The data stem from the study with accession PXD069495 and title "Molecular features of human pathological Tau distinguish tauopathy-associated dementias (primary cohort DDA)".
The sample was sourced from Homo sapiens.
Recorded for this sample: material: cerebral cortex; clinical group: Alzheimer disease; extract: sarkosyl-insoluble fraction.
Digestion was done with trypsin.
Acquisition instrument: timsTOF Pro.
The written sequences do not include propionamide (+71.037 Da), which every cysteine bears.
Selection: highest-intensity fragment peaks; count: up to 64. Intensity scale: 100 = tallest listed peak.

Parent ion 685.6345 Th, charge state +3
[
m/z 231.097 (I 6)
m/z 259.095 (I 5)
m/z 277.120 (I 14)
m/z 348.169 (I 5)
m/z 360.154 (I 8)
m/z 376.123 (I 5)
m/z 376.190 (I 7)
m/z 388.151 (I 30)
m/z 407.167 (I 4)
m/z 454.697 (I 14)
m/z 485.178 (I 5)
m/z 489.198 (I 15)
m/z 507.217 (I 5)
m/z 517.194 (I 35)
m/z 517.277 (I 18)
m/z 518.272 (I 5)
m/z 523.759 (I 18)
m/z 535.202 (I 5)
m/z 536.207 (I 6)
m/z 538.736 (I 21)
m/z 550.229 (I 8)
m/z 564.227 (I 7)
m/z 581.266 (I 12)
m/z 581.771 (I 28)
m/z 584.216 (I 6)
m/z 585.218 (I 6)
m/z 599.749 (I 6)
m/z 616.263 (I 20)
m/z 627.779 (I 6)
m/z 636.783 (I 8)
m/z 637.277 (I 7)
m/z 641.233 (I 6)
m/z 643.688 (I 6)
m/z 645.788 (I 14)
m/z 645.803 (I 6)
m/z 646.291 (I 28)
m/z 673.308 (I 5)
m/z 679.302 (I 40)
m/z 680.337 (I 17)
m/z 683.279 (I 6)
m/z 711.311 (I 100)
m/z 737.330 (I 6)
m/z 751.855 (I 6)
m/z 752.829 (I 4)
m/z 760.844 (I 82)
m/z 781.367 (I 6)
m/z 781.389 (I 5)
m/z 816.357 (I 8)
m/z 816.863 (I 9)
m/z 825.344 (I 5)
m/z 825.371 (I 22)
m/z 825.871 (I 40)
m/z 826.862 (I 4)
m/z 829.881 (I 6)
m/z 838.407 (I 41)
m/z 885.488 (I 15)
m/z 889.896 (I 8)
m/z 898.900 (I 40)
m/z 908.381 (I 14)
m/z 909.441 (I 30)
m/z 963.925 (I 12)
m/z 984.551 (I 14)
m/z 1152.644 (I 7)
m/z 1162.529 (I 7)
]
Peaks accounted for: 517.277: y5; 680.337: y6 +Y; 781.389: y7 +T; 838.407: y8 +G; 909.441: y9 +A; 523.759: y10^2 +H; 581.266: y11^2 +D; 645.788: y12^2 +E; 711.311: y13^2 +M; 760.844: y14^2 +V; 825.371: y15^2 +E; 898.900: y16^2 +F; 259.095: b2 +Q(deam)E; 535.202: b4 +FE; 636.783: y12-H2O^2; 637.277: y12-NH3^2; 816.357: y15-H2O^2; 816.863: y15-NH3^2; 889.896: y16-H2O^2; 388.151: b3-H2O; 517.194: b4-H2O; 616.263: b5-H2O; 231.097: a2; 277.120: int(EF); 376.190: int(FEV); 825.871: y15^2 isotope
Peptide: Q(deam)EFEVMEDHAGTYGLGDR (99%)
Modifications: deamidation on Q1
Calculated mass: 2053.8687 Da
Explained intensity: 63%
Bond coverage: 12 of 17
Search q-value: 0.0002
Protein's organism: Homo sapiens
Observed mass: 2053.882 Da
Stretches of unproven order: Q1-E2, G14-R18